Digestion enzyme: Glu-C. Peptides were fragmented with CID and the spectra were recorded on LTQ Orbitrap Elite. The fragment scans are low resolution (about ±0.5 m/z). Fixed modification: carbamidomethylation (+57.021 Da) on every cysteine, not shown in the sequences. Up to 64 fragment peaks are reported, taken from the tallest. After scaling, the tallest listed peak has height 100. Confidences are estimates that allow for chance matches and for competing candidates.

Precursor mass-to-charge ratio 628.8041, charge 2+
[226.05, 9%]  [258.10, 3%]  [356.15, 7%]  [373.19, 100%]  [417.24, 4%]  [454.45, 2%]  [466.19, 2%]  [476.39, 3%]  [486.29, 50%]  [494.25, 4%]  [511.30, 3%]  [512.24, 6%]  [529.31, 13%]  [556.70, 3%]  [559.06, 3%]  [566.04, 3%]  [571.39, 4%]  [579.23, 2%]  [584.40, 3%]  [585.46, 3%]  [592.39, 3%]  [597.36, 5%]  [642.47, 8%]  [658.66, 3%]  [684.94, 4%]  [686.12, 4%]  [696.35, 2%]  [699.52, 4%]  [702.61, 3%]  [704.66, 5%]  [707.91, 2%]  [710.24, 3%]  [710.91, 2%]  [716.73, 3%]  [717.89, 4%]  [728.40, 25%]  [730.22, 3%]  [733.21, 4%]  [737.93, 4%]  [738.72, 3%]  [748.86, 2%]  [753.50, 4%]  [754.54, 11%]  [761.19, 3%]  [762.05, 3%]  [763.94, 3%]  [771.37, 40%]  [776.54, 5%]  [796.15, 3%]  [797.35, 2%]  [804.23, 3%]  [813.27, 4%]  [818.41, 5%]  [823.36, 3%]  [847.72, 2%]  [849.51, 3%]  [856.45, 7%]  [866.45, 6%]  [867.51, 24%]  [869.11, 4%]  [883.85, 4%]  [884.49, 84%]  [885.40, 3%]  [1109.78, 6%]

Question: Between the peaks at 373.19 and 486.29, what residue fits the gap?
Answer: The spacing comes out at 113.10. That corresponds to leucine or isoleucine (L/I), residue mass 113.08.

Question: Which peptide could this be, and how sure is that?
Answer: IDNGEIEIPQE
Probability: 99%

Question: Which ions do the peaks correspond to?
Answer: 258.10: y2-H2O, 356.15: y3-NH3, 373.19: y3, 486.29: y4, 511.30: b5-H2O, 512.24: b5-NH3, 529.31: b5, 597.36: y5-H2O, 642.47: b6, 728.40: y6, 771.37: b7, 856.45: a8, 866.45: b8-H2O, 867.51: b8-NH3, 884.49: b8, 885.40: b8 isotope

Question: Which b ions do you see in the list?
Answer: b5, b6, b7 and b8.

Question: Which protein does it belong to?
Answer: Large ribosomal subunit protein uL11A (rpl1201, P0CT83), residues 155 to 165.